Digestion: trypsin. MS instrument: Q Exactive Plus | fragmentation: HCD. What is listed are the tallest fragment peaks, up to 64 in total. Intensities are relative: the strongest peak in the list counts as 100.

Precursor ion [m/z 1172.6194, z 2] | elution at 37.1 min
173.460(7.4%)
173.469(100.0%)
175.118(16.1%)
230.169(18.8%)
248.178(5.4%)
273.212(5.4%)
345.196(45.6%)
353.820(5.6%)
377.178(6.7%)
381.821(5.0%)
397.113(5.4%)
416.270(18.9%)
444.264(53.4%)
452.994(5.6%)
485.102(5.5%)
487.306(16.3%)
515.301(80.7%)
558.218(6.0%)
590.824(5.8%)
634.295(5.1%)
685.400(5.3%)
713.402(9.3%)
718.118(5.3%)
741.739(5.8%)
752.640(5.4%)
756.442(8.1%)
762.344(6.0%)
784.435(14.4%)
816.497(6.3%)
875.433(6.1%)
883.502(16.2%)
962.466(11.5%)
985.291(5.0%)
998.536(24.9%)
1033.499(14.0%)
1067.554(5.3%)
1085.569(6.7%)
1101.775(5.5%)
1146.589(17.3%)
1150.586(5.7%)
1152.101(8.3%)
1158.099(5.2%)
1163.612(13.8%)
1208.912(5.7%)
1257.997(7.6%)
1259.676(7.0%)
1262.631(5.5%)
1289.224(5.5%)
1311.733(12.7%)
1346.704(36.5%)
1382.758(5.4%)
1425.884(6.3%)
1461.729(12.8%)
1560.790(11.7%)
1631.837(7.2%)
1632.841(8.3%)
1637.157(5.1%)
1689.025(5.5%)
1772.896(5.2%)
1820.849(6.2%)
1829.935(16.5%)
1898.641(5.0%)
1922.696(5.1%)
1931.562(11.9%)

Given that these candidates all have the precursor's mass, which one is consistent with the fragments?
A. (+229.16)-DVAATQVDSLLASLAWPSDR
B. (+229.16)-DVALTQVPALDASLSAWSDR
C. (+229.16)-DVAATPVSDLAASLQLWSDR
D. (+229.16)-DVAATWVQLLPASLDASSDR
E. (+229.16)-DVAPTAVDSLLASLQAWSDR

Best fit: E

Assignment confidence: almost certain
Assignments: 175.118 -> y1; 230.169 -> tag ion; 345.196 -> b1; 377.178 -> y3; 416.270 -> a2; 444.264 -> b2; 487.306 -> a3; 515.301 -> b3; 634.295 -> y5; 713.402 -> b5; 756.442 -> a6; 762.344 -> y6; 784.435 -> b6; 875.433 -> y7; 883.502 -> b7; 962.466 -> y8; 998.536 -> b8; 1033.499 -> y9; 1067.554 -> b9-H2O; 1085.569 -> b9; 1146.589 -> y10; 1163.612 -> p-H2O(2+); 1259.676 -> y11; 1311.733 -> b11; 1346.704 -> y12; 1382.758 -> b12; 1461.729 -> y13; 1560.790 -> y14; 1631.837 -> y15; 1632.841 -> y15 iso1; 1829.935 -> y17